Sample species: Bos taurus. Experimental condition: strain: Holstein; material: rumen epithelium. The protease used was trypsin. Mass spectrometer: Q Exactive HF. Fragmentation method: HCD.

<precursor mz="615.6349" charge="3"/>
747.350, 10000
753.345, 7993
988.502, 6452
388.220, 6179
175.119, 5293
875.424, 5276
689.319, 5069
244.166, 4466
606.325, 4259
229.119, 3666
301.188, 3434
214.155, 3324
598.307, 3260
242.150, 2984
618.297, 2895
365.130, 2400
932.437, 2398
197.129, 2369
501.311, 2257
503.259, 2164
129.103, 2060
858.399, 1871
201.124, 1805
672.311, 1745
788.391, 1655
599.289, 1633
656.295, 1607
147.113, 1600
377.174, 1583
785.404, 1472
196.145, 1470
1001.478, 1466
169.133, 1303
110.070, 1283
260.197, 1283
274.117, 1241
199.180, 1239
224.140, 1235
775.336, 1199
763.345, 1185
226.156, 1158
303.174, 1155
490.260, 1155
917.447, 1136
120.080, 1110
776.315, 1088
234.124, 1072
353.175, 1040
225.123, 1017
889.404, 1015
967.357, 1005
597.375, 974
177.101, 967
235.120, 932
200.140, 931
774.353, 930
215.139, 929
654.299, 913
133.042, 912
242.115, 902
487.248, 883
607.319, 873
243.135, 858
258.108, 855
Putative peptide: unassigned
Observed mass: 1843.883 Da